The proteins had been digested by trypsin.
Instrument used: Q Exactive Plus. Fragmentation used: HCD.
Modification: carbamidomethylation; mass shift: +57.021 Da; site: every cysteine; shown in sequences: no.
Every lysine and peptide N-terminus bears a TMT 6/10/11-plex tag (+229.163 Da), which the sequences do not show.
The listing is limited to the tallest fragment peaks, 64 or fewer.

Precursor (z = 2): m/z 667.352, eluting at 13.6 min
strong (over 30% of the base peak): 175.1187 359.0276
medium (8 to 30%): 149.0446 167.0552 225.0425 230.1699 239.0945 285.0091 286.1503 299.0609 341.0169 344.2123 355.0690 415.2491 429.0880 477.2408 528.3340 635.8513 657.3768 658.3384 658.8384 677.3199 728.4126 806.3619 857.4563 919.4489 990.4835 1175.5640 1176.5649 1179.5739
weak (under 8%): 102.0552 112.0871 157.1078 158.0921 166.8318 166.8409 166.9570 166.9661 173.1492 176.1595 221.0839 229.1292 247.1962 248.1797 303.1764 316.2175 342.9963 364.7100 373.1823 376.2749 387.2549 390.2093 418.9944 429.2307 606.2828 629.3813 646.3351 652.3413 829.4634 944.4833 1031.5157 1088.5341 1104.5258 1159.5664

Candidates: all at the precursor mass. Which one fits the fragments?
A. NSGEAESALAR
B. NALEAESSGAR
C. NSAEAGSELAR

Option B. Matched b and y ions per candidate: 5 for A, 19 for B and 5 for C.

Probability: 0.99
What each peak is:
- 102.0552: immonium E
- 112.0871: immonium R-NH3
- 157.1078: y1-H2O
- 158.0921: y1-NH3
- 175.1187: y1
- 229.1292: y2-NH3
- 230.1699: whole tag
- 286.1503: y3-NH3
- 303.1764: y3
- 316.2175: a1
- 344.2123: b1
- 373.1823: y4-NH3
- 387.2549: a2
- 390.2093: y4
- 415.2491: b2
- 477.2408: y5
- 528.3340: b3
- 606.2828: y6
- 629.3813: a4
- 657.3768: b4
- 658.3384: p-H2O++
- 658.8384: p-NH3++
- 677.3199: y7
- 728.4126: b5
- 806.3619: y8
- 829.4634: a6
- 857.4563: b6
- 919.4489: y9
- 944.4833: b7
- 990.4835: y10
- 1031.5157: b8
- 1088.5341: b9
- 1159.5664: b10